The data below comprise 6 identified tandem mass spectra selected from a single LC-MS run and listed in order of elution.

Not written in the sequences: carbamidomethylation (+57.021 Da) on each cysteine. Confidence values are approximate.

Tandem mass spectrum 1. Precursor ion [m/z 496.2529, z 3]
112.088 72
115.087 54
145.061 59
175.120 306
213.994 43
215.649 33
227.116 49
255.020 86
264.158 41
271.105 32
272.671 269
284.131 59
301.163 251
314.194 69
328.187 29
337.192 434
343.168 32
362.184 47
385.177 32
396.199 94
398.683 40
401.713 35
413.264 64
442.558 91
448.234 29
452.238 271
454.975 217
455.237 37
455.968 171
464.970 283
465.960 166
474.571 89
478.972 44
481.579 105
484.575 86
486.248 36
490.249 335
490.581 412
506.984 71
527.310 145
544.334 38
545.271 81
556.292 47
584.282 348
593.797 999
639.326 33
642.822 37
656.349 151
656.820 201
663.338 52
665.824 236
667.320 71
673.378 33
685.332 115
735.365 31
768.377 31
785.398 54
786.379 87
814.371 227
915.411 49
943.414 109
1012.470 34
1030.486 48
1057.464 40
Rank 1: GSRPGETEENVRR
Match confidence: high, 99%
Mass error: +5.7 ppm
Neutral mass: 1485.737 Da
Residues whose order the peaks leave open: G1-S2, V11-R12
Peaks accounted for:
112.088 72 imm R-NH3
115.087 54 n/a
145.061 59 b2
175.120 306 y1
213.994 43 n/a
215.649 33 y3 2+
227.116 49 n/a
255.020 86 n/a
264.158 41 y4-NH3 2+
271.105 32 n/a
272.671 269 y4 2+
284.131 59 n/a
301.163 251 b3
314.194 69 y2-NH3
328.187 29 y5-H2O 2+
337.192 434 y5 2+
343.168 32 b7 2+
362.184 47 n/a
385.177 32 PGET internal
396.199 94 y10 3+
398.683 40 b8-H2O 2+
401.713 35 y6 2+
413.264 64 y3-NH3
442.558 91 n/a
448.234 29 y11 3+
452.238 271 y7 2+
454.975 217 n/a
455.237 37 b5
455.968 171 n/a
464.970 283 n/a
465.960 166 n/a
474.571 89 n/a
478.972 44 n/a
481.579 105 n/a
484.575 86 n/a
486.248 36 n/a
490.249 335 precursor-H2O 3+
490.581 412 precursor-NH3 3+
506.984 71 n/a
527.310 145 y4-NH3
544.334 38 y4
545.271 81 y9 2+
556.292 47 n/a
584.282 348 b6
593.797 999 y10 2+
639.326 33 n/a
642.822 37 n/a
656.349 151 y5-NH3
656.820 201 b12 2+
663.338 52 y11-NH3 2+
665.824 236 n/a
667.320 71 b7-H2O
673.378 33 y5
685.332 115 b7
735.365 31 n/a
768.377 31 n/a
785.398 54 y6-NH3
786.379 87 a8
814.371 227 b8
915.411 49 n/a
943.414 109 b9
1012.470 34 n/a
1030.486 48 n/a
1057.464 40 b10

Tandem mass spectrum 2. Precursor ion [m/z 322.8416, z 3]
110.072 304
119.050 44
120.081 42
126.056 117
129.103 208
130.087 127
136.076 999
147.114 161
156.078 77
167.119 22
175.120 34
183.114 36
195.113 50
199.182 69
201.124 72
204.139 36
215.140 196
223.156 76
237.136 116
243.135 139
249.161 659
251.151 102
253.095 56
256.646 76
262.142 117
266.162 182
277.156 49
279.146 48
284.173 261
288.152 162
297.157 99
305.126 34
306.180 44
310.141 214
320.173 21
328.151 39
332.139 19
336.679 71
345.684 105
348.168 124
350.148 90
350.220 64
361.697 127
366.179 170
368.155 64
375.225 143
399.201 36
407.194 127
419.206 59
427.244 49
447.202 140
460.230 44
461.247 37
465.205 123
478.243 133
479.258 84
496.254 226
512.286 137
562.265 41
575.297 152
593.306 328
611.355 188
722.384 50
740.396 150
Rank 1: YIPPPDHK
Match confidence: high, 99%
Mass error: +6.1 ppm
Neutral mass: 965.503 Da
Residues whose order the peaks leave open: Y1-I2
Peaks accounted for:
110.072 304 imm H
119.050 44 n/a
120.081 42 n/a
126.056 117 n/a
129.103 208 y1-H2O
130.087 127 y1-NH3
136.076 999 imm Y
147.114 161 y1
156.078 77 n/a
167.119 22 PP-CO internal
175.120 34 n/a
183.114 36 n/a
195.113 50 PP internal
199.182 69 n/a
201.124 72 n/a
204.139 36 n/a
215.140 196 n/a
223.156 76 n/a
237.136 116 n/a
243.135 139 n/a
249.161 659 a2
251.151 102 n/a
253.095 56 DH internal
256.646 76 n/a
262.142 117 n/a
266.162 182 y2-H2O
277.156 49 b2
279.146 48 n/a
284.173 261 y2
288.152 162 y5-H2O 2+
297.157 99 y5 2+
305.126 34 n/a
306.180 44 n/a
310.141 214 PPD internal
320.173 21 n/a
328.151 39 n/a
332.139 19 n/a
336.679 71 y6-H2O 2+
345.684 105 y6 2+
348.168 124 n/a
350.148 90 PDH internal
350.220 64 n/a
361.697 127 n/a
366.179 170 n/a
368.155 64 n/a
375.225 143 n/a
399.201 36 y3
407.194 127 PPPD internal
419.206 59 n/a
427.244 49 n/a
447.202 140 PPDH internal
460.230 44 n/a
461.247 37 n/a
465.205 123 n/a
478.243 133 y4-H2O
479.258 84 n/a
496.254 226 y4
512.286 137 n/a
562.265 41 n/a
575.297 152 y5-H2O
593.306 328 y5
611.355 188 n/a
722.384 50 n/a
740.396 150 n/a

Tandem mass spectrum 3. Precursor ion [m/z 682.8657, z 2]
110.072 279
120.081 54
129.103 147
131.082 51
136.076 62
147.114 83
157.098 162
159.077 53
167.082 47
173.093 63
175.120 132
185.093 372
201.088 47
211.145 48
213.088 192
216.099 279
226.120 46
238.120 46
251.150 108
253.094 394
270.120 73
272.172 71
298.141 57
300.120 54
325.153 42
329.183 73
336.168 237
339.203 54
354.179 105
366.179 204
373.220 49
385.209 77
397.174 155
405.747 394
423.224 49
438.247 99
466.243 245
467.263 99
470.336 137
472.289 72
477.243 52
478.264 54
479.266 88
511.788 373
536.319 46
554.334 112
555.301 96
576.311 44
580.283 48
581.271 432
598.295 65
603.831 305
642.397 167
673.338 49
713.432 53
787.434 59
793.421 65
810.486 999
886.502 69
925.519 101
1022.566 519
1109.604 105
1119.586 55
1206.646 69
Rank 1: GTPSPDPAGLVTPR
Match confidence: high, 99%
Mass error: +5.3 ppm
Neutral mass: 1363.717 Da
Residues whose order the peaks leave open: G1-T2, G9-L10
Peaks accounted for:
110.072 279 n/a
120.081 54 n/a
129.103 147 n/a
131.082 51 a2
136.076 62 n/a
147.114 83 n/a
157.098 162 PS-CO internal
159.077 53 b2
167.082 47 PS-H2O internal
173.093 63 n/a
175.120 132 y1
185.093 372 PS internal
201.088 47 n/a
211.145 48 n/a
213.088 192 PD internal
216.099 279 n/a
226.120 46 PAG internal
238.120 46 b3-H2O
251.150 108 n/a
253.094 394 n/a
270.120 73 n/a
272.172 71 y2
298.141 57 n/a
300.120 54 SPD internal
325.153 42 b4-H2O
329.183 73 n/a
336.168 237 n/a
339.203 54 PAGL internal
354.179 105 n/a
366.179 204 n/a
373.220 49 y3
385.209 77 n/a
397.174 155 PSPD internal
405.747 394 y8 2+
423.224 49 n/a
438.247 99 n/a
466.243 245 n/a
467.263 99 n/a
470.336 137 n/a
472.289 72 y4
477.243 52 n/a
478.264 54 n/a
479.266 88 n/a
511.788 373 y10 2+
536.319 46 n/a
554.334 112 n/a
555.301 96 y11 2+
576.311 44 n/a
580.283 48 n/a
581.271 432 n/a
598.295 65 n/a
603.831 305 y12 2+
642.397 167 y6
673.338 49 n/a
713.432 53 y7
787.434 59 n/a
793.421 65 n/a
810.486 999 y8
886.502 69 n/a
925.519 101 y9
1022.566 519 y10
1109.604 105 y11
1119.586 55 n/a
1206.646 69 y12

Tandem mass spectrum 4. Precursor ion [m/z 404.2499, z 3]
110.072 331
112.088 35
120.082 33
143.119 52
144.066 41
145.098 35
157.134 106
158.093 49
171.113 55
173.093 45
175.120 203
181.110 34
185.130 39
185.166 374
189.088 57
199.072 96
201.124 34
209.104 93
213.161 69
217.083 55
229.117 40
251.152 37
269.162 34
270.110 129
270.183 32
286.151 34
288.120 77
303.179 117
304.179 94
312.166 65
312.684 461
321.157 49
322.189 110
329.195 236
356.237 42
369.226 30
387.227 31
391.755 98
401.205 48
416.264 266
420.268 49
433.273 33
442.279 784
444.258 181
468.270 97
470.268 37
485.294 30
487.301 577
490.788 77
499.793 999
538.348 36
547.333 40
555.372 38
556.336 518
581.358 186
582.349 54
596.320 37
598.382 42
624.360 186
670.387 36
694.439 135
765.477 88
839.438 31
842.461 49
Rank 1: VLDTALLRPGR
Match confidence: high, 99%
Mass error: +7.0 ppm
Neutral mass: 1209.728 Da
Residues whose order the peaks leave open: P9-G10
Peaks accounted for:
110.072 331 n/a
112.088 35 imm R-NH3
120.082 33 n/a
143.119 52 n/a
144.066 41 n/a
145.098 35 TA-CO internal
157.134 106 n/a
158.093 49 y1-NH3
171.113 55 n/a
173.093 45 TA internal
175.120 203 y1
181.110 34 n/a
185.130 39 n/a
185.166 374 a2
189.088 57 DT-CO internal
199.072 96 DT-H2O internal
201.124 34 n/a
209.104 93 n/a
213.161 69 b2
217.083 55 DT internal
229.117 40 n/a
251.152 37 n/a
269.162 34 n/a
270.110 129 DTA-H2O internal
270.183 32 n/a
286.151 34 n/a
288.120 77 DTA internal
303.179 117 n/a
304.179 94 n/a
312.166 65 y3-NH3
312.684 461 n/a
321.157 49 n/a
322.189 110 n/a
329.195 236 y3
356.237 42 y6 2+
369.226 30 n/a
387.227 31 n/a
391.755 98 y7 2+
401.205 48 LDTA internal
416.264 266 n/a
420.268 49 n/a
433.273 33 y8-H2O 2+
442.279 784 y8 2+
444.258 181 n/a
468.270 97 y4-NH3
470.268 37 n/a
485.294 30 y4
487.301 577 n/a
490.788 77 y9-H2O 2+
499.793 999 y9 2+
538.348 36 n/a
547.333 40 y10-H2O 2+
555.372 38 n/a
556.336 518 y10 2+
581.358 186 y5-NH3
582.349 54 n/a
596.320 37 n/a
598.382 42 y5
624.360 186 n/a
670.387 36 n/a
694.439 135 y6-NH3
765.477 88 y7-NH3
839.438 31 n/a
842.461 49 n/a
Probable second peptide in the scan: ALHALGAR, charge 2, m/z 404.74; its peaks: 185.130 is b2 | 303.179 is y3 | 322.189 is b3 | 416.264 is y4 | 487.301 is y5 | 624.360 is y6

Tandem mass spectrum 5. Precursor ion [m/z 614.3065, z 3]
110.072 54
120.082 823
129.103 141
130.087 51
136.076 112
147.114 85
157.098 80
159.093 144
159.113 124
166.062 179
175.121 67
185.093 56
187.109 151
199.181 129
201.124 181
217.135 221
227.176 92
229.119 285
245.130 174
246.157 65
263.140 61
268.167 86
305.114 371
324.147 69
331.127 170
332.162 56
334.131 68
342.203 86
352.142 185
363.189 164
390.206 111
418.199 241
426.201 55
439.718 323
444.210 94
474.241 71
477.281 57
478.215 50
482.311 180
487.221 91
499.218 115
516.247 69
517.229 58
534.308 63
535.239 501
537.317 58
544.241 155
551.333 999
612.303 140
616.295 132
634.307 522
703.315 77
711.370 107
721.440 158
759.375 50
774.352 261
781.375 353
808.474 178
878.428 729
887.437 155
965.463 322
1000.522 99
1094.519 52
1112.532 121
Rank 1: VSVSGADLFSPFVGDSEK
Match confidence: high, 99%
Mass error: +4.7 ppm
Neutral mass: 1839.898 Da
Residues whose order the peaks leave open: V1-S2, V3-D7, S16-E17
Peaks accounted for:
110.072 54 n/a
120.082 823 imm F
129.103 141 y1-H2O
130.087 51 y1-NH3
136.076 112 n/a
147.114 85 y1
157.098 80 VG internal
159.093 144 n/a
159.113 124 a2
166.062 179 n/a
175.121 67 n/a
185.093 56 SP internal
187.109 151 b2
199.181 129 n/a
201.124 181 DL-CO internal
217.135 221 PF-CO internal
227.176 92 n/a
229.119 285 DL internal
245.130 174 PF internal
246.157 65 n/a
263.140 61 n/a
268.167 86 b3-H2O
305.114 371 n/a
324.147 69 n/a
331.127 170 SGAD internal
332.162 56 FSP internal
334.131 68 n/a
342.203 86 n/a
352.142 185 n/a
363.189 164 y3
390.206 111 n/a
418.199 241 n/a
426.201 55 n/a
439.718 323 y8 2+
444.210 94 n/a
474.241 71 n/a
477.281 57 n/a
478.215 50 y4
482.311 180 n/a
487.221 91 n/a
499.218 115 n/a
516.247 69 PFVGD internal
517.229 58 y5-H2O
534.308 63 n/a
535.239 501 y5
537.317 58 n/a
544.241 155 n/a
551.333 999 n/a
612.303 140 n/a
616.295 132 b7
634.307 522 y6
703.315 77 n/a
711.370 107 b8-H2O
721.440 158 n/a
759.375 50 n/a
774.352 261 n/a
781.375 353 y7
808.474 178 n/a
878.428 729 y8
887.437 155 n/a
965.463 322 y9
1000.522 99 n/a
1094.519 52 y10-H2O
1112.532 121 y10

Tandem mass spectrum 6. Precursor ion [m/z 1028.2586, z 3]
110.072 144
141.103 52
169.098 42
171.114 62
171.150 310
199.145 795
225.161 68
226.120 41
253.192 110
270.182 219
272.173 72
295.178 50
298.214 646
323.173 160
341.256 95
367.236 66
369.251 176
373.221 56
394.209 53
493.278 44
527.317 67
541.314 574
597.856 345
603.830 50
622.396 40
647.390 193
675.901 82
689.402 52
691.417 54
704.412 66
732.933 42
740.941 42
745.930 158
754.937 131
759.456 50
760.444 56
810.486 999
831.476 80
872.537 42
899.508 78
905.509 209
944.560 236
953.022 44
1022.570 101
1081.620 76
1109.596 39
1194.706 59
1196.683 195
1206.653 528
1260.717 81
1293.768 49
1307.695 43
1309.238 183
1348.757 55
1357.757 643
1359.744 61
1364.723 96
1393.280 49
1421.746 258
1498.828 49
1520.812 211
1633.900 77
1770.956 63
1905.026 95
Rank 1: VVVAPPGAPGLVAALHIVGGTPSPDPAGLVTPR
Match confidence: high, 98%
Mass error: +6.5 ppm
Neutral mass: 3081.754 Da
Residues whose order the peaks leave open: G7-A8, P9-L15, P24-D25, P26-V30, P32-R33
Peaks accounted for:
110.072 144 imm H
141.103 52 AP-CO internal
169.098 42 AP internal
171.114 62 VA internal
171.150 310 a2
199.145 795 b2
225.161 68 n/a
226.120 41 PGA internal
253.192 110 n/a
270.182 219 VVA internal
272.173 72 y2
295.178 50 n/a
298.214 646 b3
323.173 160 APPG internal
341.256 95 a4
367.236 66 VVAP internal
369.251 176 b4
373.221 56 y3
394.209 53 n/a
493.278 44 PGAPGL internal
527.317 67 n/a
541.314 574 n/a
597.856 345 n/a
603.830 50 y12 2+
622.396 40 n/a
647.390 193 n/a
675.901 82 n/a
689.402 52 n/a
691.417 54 b8
704.412 66 n/a
732.933 42 n/a
740.941 42 n/a
745.930 158 n/a
754.937 131 n/a
759.456 50 n/a
760.444 56 n/a
810.486 999 y8
831.476 80 n/a
872.537 42 n/a
899.508 78 n/a
905.509 209 n/a
944.560 236 n/a
953.022 44 n/a
1022.570 101 y10
1081.620 76 n/a
1109.596 39 y11
1194.706 59 n/a
1196.683 195 y25 2+
1206.653 528 y12
1260.717 81 y27 2+
1293.768 49 n/a
1307.695 43 y13
1309.238 183 y28 2+
1348.757 55 y29-H2O 2+
1357.757 643 y29 2+
1359.744 61 n/a
1364.723 96 y14
1393.280 49 y30 2+
1421.746 258 y15
1498.828 49 n/a
1520.812 211 y16
1633.900 77 y17
1770.956 63 y18
1905.026 95 n/a

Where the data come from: This sample is of Homo sapiens origin. Fragment ions were generated by HCD.